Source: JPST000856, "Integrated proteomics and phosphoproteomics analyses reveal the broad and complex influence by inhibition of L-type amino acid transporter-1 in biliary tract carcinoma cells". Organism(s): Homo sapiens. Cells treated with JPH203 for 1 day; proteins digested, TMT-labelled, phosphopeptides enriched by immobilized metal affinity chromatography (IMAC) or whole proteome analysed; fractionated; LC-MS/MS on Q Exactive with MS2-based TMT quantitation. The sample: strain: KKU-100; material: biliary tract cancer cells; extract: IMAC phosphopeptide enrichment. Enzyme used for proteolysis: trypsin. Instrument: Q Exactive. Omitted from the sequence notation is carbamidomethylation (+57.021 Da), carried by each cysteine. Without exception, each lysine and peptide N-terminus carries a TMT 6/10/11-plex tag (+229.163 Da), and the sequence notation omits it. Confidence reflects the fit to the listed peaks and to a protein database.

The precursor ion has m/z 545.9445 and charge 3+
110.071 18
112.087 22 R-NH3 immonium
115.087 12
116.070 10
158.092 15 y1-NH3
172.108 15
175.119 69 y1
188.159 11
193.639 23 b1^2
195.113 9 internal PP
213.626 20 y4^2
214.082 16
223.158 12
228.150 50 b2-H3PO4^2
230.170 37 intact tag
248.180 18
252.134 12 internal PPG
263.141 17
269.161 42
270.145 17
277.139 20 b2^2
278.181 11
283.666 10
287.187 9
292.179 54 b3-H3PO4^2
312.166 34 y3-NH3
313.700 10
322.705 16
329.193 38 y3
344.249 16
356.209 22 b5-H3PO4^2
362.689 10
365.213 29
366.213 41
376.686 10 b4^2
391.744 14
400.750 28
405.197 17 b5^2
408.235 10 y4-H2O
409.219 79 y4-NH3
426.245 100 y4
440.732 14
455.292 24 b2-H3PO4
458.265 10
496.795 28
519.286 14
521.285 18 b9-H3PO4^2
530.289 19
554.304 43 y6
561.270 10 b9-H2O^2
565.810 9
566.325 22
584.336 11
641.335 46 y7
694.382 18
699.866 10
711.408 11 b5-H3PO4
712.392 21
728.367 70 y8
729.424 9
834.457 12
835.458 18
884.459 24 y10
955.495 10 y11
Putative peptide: RS[+79.9663]QAGVSSGAPPGR
Assignment confidence: 99%
Precursor error: +1.5 ppm
Explained intensity: 60%
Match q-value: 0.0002
Source protein: Nuclear mitotic apparatus protein 1 (NUMA1, Q14980)
Protein positions: 1886-1899
Stretches of unproven order: G9-A10, P12-G13